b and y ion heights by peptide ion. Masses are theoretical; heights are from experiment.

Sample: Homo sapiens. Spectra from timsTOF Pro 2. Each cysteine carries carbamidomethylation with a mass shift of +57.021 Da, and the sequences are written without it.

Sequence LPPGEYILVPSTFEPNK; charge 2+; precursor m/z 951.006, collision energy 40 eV
(211.144 21) "b2"
(358.208 69) "y3"
(494.261 69) "b5"
(634.320 71) "y5"
(657.324 51) "b6"
(735.367 75) "y6"
(770.408 56) "b7"
(822.399 39) "y7"
(883.492 55) "b8"
(919.452 78) "y8"
(982.561 44) "b9"
(1018.520 84) "y9"
(1079.614 58) "b10"
(1131.604 100) "y10"
(1244.688 28) "y11"

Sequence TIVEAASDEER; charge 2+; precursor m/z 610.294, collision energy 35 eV
(215.139 89) "b2"
(304.162 72) "y2"
(433.204 27) "y3"
(548.231 74) "y4"
(635.263 27) "y5"
(706.300 100) "y6"
(777.337 47) "y7"
(906.380 70) "y8"
(1005.448 15) "y9"

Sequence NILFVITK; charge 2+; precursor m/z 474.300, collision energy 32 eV
(228.134 72) "b2"
(248.160 55) "y2"
(341.218 63) "b3"
(361.245 57) "y3"
(460.313 100) "y4"
(488.287 32) "b4"
(607.381 97) "y5"
(720.465 47) "y6"

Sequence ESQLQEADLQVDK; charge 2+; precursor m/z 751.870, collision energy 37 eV
(361.208 100) "y3"
(602.351 53) "y5"
(717.378 45) "y6"
(788.415 44) "y7"
(917.457 37) "y8"
(1045.516 34) "y9"
(1158.600 41) "y10"

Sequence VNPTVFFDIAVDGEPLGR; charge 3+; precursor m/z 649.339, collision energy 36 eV
(214.119 7) "b2"
(286.164 12) "y5++"
(311.171 10) "b3"
(345.224 6) "y3"
(412.219 11) "b4"
(442.277 65) "y4"
(511.287 10) "b5"
(571.320 7) "y5"
(628.341 90) "y6"
(658.356 15) "b6"
(718.364 9) "y13++"
(743.368 100) "y7"
(805.424 6) "b7"
(842.437 39) "y8"
(866.949 13) "y16++"
(913.474 25) "y9"
(920.451 10) "b8"
(1026.558 7) "y10"
(1033.535 12) "b9"
(1141.585 2) "y11"
(1288.653 9) "y12"
(1435.722 3) "y13"
(1534.790 4) "y14"